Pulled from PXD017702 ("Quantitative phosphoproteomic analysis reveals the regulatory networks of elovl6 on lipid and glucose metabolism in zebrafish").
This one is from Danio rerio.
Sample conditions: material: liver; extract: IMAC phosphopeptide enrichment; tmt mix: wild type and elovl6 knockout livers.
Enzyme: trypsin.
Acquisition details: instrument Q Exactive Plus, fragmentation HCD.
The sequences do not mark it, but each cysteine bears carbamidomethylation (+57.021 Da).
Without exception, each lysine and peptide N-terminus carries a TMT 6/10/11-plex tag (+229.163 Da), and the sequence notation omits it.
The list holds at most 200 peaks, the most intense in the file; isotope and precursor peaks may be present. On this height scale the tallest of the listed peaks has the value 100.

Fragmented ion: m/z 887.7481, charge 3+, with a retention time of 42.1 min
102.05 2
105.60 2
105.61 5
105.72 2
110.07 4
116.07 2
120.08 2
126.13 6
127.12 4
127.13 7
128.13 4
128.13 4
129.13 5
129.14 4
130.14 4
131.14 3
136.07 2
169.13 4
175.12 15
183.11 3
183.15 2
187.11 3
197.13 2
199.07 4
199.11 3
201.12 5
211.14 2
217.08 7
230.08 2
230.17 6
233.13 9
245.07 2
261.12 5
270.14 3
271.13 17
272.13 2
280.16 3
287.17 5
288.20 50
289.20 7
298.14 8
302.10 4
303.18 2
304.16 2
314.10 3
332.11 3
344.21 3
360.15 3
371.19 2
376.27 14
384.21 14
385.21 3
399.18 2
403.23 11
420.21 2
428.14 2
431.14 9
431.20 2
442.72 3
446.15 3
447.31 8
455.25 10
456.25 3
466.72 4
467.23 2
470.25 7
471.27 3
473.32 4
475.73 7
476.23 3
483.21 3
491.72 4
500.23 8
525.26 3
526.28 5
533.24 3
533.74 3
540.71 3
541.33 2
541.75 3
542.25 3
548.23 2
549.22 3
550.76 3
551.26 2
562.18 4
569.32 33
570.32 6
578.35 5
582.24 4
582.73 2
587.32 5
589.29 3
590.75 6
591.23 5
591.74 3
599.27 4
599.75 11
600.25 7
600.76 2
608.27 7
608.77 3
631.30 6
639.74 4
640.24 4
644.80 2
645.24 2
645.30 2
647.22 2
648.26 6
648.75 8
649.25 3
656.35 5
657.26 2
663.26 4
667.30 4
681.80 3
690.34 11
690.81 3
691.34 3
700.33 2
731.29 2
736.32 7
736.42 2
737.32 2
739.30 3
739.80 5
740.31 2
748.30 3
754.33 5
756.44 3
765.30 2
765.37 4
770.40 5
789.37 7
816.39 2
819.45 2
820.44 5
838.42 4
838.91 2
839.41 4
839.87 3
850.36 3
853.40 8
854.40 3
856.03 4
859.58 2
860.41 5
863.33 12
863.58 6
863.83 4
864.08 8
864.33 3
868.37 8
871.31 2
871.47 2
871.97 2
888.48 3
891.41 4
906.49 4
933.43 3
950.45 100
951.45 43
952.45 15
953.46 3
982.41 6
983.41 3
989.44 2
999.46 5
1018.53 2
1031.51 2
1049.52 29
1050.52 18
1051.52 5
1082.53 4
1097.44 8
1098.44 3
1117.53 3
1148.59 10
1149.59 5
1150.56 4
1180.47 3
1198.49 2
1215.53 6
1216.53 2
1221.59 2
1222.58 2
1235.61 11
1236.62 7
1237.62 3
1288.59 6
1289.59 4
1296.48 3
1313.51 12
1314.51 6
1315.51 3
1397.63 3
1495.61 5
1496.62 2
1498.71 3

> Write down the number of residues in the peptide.
It contains 22 residues.

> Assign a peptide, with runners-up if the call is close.
#1 NGS(ph)VSNNDTDLSVVPYTADDIR (0.99)

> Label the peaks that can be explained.
950.45 y8, 288.20 y2, 951.45 y8 iso1, 569.32 b4-H3PO4, 1049.52 y9, 1050.52 y9 iso1, 175.12 y1, 952.45 y8 iso2, 1313.51 b10, 1235.61 y11, 690.34 y6, 403.23 y3, 1148.59 y10, 233.13 internal PY-CO, 853.40 y7, 1097.44 b8, 868.37 b6, 736.32 b5-H2O, 475.73 y8++, 470.25 b3-H3PO4, 289.20 y2 iso1, 1236.62 y11 iso1, 217.08 internal DT, 127.13 reporter, 1215.53 b10-H3PO4, 230.17 cleaved tag, 982.41 b7, 570.32 b4-H3PO4 iso1, 1314.51 b10 iso1, 126.13 reporter, 201.12 internal LS, 1149.59 y10 iso1, 999.46 b8-H3PO4, 129.13 reporter, 1051.52 y9 iso2, 1495.61 b12-H2O, 656.35 b5-H3PO4, 770.40 b6-H3PO4, 754.33 b5, 261.12 internal PY, 169.13 internal VP-CO, 130.14 reporter, 127.12 reporter, 129.14 reporter, 128.13 reporter, 128.13 reporter, 466.72 y8-H2O++, 663.26 internal PYTADD, 199.07 internal DT-H2O, 302.10 internal ADD, 667.30 b4, 589.29 y5, 314.10 internal DTD-H2O, 187.11 internal VS, 344.21 b1, 131.14 reporter, 183.11 internal LS-H2O, 1180.47 b9-H2O, 476.23 y8++ iso1, 385.21 y3-H2O, 933.43 y8-NH3, 854.40 y7 iso1, 850.36 b6-H2O, 983.41 b7 iso1, 446.15 internal NDTD, 953.46 y8 iso3, 1237.62 y11 iso2, 525.26 y9++, 1315.51 b10 iso2, 332.11 internal DTD, 1296.48 b10-NH3, 691.34 y6 iso1, 1098.44 b8 iso1, 1198.49 b9, 1216.53 b10-H3PO4 iso1, 230.08 internal ND, 1031.51 y9-H2O, 1496.62 b12-H2O iso1, 136.07 imm Y, 737.32 b5-H2O iso1, 197.13 internal VP, 548.23 internal PYTAD, 989.44 y18-NH3++, 467.23 y8-H2O++ iso1